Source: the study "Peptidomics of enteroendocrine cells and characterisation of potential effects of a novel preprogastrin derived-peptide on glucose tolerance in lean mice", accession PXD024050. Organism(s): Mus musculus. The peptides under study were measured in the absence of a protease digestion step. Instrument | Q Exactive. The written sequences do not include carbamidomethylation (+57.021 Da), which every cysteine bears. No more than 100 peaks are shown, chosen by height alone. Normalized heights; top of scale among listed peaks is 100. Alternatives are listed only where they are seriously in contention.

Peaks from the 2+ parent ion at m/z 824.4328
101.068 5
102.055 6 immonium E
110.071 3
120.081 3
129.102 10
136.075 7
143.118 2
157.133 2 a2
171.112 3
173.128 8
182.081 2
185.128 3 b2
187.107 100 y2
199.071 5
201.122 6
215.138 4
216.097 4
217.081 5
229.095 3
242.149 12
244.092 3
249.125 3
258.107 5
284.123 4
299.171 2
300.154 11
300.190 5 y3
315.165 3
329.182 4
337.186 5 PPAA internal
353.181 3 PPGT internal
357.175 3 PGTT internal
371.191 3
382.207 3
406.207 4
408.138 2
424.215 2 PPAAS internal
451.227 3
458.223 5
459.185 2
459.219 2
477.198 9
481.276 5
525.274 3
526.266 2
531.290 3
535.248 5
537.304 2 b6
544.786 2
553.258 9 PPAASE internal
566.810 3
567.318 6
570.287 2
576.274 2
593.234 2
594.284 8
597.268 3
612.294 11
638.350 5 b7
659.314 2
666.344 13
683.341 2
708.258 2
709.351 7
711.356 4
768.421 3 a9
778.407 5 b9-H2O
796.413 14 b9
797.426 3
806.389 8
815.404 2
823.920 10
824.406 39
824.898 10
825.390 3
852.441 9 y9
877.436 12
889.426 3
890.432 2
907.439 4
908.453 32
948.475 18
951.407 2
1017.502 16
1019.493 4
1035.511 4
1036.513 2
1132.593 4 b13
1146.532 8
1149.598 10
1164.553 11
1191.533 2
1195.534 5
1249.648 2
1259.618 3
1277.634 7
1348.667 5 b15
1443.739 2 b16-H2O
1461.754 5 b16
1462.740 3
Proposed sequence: ALPPGTTGTPPAASELPA
Confidence: strong, 90%
Molecular formula: C73H118N18O25 | Precursor mass error: -0.3 ppm | Intensity explained: 29% | Cleavages seen: 7 of 17 | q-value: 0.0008 | Observed mass: 1646.851 Da | Residues the ladder does not order: A1-L2, P3-T6, G8-T9, P10-A13, S14-E15, P17-A18